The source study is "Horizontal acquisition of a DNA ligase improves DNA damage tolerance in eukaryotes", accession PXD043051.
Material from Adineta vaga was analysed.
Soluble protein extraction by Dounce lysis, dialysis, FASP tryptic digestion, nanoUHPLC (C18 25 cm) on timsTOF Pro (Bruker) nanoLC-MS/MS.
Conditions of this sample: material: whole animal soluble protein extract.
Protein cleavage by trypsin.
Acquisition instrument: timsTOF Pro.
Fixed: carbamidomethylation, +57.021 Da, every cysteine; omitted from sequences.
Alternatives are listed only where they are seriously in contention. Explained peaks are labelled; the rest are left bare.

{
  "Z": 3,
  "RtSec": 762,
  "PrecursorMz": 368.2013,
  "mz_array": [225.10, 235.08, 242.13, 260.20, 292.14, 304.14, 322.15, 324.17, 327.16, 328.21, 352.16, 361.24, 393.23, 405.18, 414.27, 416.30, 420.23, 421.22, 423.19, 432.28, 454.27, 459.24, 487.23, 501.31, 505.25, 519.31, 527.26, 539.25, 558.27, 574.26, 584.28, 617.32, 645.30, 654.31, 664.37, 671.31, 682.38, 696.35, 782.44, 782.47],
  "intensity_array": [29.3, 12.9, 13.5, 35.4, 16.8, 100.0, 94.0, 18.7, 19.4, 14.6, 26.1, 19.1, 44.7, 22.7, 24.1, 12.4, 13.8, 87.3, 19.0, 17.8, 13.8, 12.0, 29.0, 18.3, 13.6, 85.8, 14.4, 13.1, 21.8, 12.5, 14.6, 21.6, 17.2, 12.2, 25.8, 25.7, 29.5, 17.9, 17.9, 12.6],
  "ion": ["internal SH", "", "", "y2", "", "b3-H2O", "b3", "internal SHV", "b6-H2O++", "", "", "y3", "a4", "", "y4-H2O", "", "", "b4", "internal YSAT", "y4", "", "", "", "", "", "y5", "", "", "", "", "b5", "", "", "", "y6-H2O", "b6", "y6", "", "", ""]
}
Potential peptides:
#1 PSHVYSATLK | 99%
Mods: none | Molecular formula: C50H79N13O15 | Cleavages seen: 6 of 9 | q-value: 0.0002 | Observed mass: 1101.582 Da | Order not fixed by the main ion series: P1-H3, L9-K10